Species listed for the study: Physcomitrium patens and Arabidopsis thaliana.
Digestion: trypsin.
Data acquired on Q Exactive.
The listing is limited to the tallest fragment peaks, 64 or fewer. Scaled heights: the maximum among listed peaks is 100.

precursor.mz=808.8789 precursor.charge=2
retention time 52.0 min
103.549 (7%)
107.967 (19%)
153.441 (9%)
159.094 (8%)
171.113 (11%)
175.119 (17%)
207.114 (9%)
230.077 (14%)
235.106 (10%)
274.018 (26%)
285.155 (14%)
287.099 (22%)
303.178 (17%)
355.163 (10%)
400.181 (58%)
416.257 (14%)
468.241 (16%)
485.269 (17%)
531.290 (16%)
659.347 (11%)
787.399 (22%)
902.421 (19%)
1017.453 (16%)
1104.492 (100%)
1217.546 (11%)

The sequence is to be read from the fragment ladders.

Precursor m/z = 808.8789, charge = 2+, neutral mass = 1615.743 Da.

With water plus a proton (19.018) as the starting point, the y ladder from the C-terminus reads:
y1 175.119: +156.101 = R
y2 303.178: +128.059 = Q
y3 416.257: +113.079 = L/I
y4 531.290: +115.033 = D
y5 659.347: +128.057 = Q
y6 787.399: +128.052 = Q
y7 902.421: +115.022 = D
y8 1017.453: +115.032 = D
y9 1104.492: +87.039 = S
Gap between the last y ion and the whole peptide (MH+): 512.26 = an unresolved gap

We read the b series from the N-terminus, starting from a proton (1.007):
b2 171.113: +170.106 = a gap that may be A + V, or G + L/I (this step gives no order)
b3 285.155: +114.042 = N
b4 400.181: +115.026 = D

Joining the ladders at b 400.181 and y 1104.492: 113.08 = L/I

These singly charged ions give only part of the sequence: <gap 170.106>NDLSDDQQDLQR. Read L as L or I.

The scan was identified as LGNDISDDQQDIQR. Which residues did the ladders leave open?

LG accounts for the 170.106 gap (calc. 170.106).
Total: 1615.744 Da calculated, 1615.743 Da from the precursor.

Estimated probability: 99%
Matched peaks: b2 (171.113), y1 (175.119), int(ND) (230.077), b3 (285.155), int(GND) (287.099), y2 (303.178), b4 (400.181), y3 (416.257), y4 (531.290), y5 (659.347), y6 (787.399), y7 (902.421), y8 (1017.453), y9 (1104.492)